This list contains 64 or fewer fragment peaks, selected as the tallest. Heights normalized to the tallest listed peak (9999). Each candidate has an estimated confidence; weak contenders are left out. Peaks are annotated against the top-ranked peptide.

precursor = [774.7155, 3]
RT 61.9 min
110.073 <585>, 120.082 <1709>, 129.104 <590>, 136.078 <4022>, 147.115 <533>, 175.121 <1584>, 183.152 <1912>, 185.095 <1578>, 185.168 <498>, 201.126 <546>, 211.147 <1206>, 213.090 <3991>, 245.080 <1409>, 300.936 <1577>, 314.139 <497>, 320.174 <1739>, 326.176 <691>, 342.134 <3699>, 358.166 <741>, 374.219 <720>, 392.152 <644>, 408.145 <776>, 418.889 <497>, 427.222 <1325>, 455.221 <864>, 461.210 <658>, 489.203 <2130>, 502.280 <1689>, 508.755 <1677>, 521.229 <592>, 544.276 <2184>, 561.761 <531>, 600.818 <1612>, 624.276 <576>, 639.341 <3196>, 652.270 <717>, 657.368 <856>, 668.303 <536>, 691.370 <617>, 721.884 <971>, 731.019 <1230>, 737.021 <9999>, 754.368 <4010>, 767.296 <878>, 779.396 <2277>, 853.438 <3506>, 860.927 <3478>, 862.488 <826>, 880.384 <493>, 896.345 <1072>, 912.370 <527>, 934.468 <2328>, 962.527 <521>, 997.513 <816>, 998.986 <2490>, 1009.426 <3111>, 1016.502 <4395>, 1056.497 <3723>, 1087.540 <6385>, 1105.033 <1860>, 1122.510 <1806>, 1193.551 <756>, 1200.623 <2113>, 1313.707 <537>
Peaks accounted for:
| m/z | ion |
|---|---|
| 175.121 | y1 |
| 374.219 | y3 |
| 502.280 | y4 |
| 639.341 | y5 |
| 320.174 | y5^2 |
| 754.368 | y6 |
| 853.438 | y7 |
| 427.222 | y7^2 |
| 1016.502 | y8 |
| 508.755 | y8^2 |
| 1087.540 | y9 |
| 544.276 | y9^2 |
| 1200.623 | y10 |
| 600.818 | y10^2 |
| 1313.707 | y11 |
| 657.368 | y11^2 |
| 721.884 | y12^2 |
| 779.396 | y13^2 |
| 860.927 | y14^2 |
| 934.468 | y15^2 |
| 998.986 | y16^2 |
| 1056.497 | y17^2 |
| 1105.033 | y18^2 |
| 737.021 | y18^3 |
| 211.147 | b2 |
| 326.176 | b3 |
| 455.221 | b4 |
| 880.384 | b7 |
| 1009.426 | b8 |
| 1122.510 | b9 |
| 183.152 | a2 |
| 185.095 | int PD-28 |
| 213.090 | int PD |
| 245.080 | int DE |
| 342.134 | int PDE |
| 358.166 | int DEL |
| 392.152 | int DEF |
| 408.145 | int YDE |
| 489.203 | int PDEF |
| 521.229 | int YDEL |
| 652.270 | int PDEFY |
| 767.296 | int PDEFYD |
| 110.073 | imm H |
| 120.082 | imm F |
| 136.078 | imm Y |
Proposed sequence: IPDEFYDELIAYVDHQQAR 0.99
Molecular formula: C105H152N26O34
Precursor mass error: +12.2 ppm
Intensity explained: 88%
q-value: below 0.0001
Stretches of unproven order: Q17-A18

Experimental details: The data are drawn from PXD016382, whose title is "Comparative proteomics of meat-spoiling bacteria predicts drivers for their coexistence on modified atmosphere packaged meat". Conditions of this sample: material: bacterial cells; medium: meat simulation medium; time: exponential growth phase. Protease: trypsin. MS instrument: Q Exactive HF-X | fragmentation: HCD.